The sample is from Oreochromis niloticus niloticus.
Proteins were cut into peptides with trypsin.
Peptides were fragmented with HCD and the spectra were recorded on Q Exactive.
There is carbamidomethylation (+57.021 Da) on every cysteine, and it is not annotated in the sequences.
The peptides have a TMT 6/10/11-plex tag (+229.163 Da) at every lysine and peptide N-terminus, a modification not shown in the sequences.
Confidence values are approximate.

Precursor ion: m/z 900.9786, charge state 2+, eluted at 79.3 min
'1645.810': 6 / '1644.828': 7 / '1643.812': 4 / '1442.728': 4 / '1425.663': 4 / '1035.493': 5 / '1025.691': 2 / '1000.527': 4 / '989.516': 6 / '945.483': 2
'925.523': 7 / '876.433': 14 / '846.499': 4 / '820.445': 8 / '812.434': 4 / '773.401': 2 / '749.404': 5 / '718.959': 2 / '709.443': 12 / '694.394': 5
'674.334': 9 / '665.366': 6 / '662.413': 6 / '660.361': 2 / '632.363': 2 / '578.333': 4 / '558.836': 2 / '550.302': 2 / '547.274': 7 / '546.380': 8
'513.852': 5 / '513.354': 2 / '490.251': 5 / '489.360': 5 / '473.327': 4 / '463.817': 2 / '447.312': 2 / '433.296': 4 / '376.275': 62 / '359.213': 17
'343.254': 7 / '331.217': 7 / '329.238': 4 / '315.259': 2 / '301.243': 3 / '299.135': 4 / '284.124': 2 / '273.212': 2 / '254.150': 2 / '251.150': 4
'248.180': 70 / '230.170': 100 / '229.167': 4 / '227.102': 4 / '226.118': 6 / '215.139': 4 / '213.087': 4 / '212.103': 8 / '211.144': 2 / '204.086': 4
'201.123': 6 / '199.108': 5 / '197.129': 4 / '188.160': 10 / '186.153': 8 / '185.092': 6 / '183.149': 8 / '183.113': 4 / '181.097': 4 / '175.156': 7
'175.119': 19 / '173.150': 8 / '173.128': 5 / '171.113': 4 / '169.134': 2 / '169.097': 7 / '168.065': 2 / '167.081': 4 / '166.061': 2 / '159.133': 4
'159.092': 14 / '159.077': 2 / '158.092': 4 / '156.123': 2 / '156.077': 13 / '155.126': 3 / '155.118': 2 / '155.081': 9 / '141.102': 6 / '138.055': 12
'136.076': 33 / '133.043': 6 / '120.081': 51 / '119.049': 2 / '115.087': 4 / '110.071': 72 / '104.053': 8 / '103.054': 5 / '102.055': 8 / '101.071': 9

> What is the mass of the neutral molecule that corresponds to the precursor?
It is 1799.943 Da, since (m/z − 1.00728) × 2 gives that value.

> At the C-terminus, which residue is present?
Lysine, i.e. K.

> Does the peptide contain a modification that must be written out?
No, nothing to report.

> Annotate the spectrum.
m/z 376.275: y1
m/z 578.333: y3
m/z 665.366: y4
m/z 812.434: y5
m/z 925.523: y6
m/z 1442.728: y11
m/z 359.213: b1
m/z 490.251: b2
m/z 547.274: b3
m/z 660.361: b4
m/z 876.433: b6
m/z 989.516: b7
m/z 1425.663: b11
m/z 331.217: a1
m/z 632.363: a4
m/z 102.055: imm. E
m/z 104.053: imm. M
m/z 120.081: imm. F
m/z 230.170: cleaved tag

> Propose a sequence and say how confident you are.
EMGLTDLFSSDK [99%]